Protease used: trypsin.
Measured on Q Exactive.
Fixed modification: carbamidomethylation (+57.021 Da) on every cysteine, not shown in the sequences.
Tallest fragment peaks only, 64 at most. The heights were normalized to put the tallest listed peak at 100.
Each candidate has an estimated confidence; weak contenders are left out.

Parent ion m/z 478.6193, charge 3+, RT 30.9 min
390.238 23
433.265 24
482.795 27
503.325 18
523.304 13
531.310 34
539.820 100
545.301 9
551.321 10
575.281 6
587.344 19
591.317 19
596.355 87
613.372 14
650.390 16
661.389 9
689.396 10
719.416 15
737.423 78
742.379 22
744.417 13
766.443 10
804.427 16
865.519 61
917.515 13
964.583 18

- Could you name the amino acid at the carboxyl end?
  K, lysine.

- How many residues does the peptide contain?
  It has 12 residues.

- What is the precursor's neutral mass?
  That works out to 1432.836 Da: (m/z − 1.00728) × 3.

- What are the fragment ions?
  y3 (390.238) | y4 (503.325) | y5 (650.390) | y6 (737.423) | y7 (865.519) | y7²⁺ (433.265) | y8 (964.583) | y8²⁺ (482.795) | y9²⁺ (539.820) | y10²⁺ (596.355) | y6-H2O (719.416) | y9-NH3²⁺ (531.310) | b5-H2O (551.321) | b7-H2O (766.443)

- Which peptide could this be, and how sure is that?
  EIINVKSFIDKK (prob. 99%)

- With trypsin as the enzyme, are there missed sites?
  2 altogether: after K6 and K11.

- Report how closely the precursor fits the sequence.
  +4.9 ppm, based on a calculated m/z of 478.6169.

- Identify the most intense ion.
  The peak at m/z 539.820 is assigned to y9²⁺, which represents the last 9 residues (NVKSFIDKK), charge 2+.